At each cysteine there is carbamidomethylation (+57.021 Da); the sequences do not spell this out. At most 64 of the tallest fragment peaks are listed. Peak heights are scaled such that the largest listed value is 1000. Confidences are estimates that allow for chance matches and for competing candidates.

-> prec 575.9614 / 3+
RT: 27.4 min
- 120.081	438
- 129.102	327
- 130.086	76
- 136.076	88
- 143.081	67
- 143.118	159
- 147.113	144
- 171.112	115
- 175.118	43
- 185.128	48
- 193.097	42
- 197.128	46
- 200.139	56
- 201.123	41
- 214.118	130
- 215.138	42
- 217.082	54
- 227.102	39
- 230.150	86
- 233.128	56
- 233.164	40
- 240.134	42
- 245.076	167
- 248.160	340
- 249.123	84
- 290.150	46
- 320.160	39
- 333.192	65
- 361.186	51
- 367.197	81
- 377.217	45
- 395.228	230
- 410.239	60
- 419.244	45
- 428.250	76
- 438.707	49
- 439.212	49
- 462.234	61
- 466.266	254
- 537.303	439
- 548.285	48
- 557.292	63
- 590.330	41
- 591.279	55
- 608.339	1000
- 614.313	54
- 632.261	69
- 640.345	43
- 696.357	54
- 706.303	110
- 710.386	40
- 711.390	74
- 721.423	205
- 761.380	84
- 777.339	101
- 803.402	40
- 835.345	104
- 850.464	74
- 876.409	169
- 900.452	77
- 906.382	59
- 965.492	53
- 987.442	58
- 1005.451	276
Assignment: VAKEEGFDEIAAAFTK [firm, 99%]
Chemical formula: C78H120N18O26; Calculated mass: 1724.8621 Da; Precursor error: +0.1 ppm; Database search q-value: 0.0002; Protein match: Rubrerythrin (Cthe_0860, A3DDR5); Protein's organism: Acetivibrio thermocellus; Residues the ladder does not order: V1-A2, K3-E4
Explained peaks: y1 = 147.113; y2 = 248.160; y3 = 395.228; y4 = 466.266; y5 = 537.303; y6 = 608.339; y7 = 721.423; y8 = 850.464; y9 = 965.492; b2 = 171.112; b4 = 428.250; b5 = 557.292; b6 = 614.313; b7 = 761.380; b8 = 876.409; b8²⁺ = 438.707; b9 = 1005.451; y1-H2O = 129.102; y1-NH3 = 130.086; y2-H2O = 230.150; y3-H2O = 377.217; y6-H2O = 590.330; b4-H2O = 410.239; b9-H2O = 987.442; a2 = 143.118; AA internal = 143.081; IA internal = 185.128; AK internal = 200.139; AAA internal = 214.118; DE-CO internal = 217.082; DE internal = 245.076; FT internal = 249.123; AAF internal = 290.150; AFT internal = 320.160; AAAF internal = 361.186; F immonium = 120.081; b8²⁺ iso1 = 439.212

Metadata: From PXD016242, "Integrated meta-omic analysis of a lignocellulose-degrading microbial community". Cleaved with trypsin. Fragmentation was carried out by HCD, with Q Exactive as the instrument.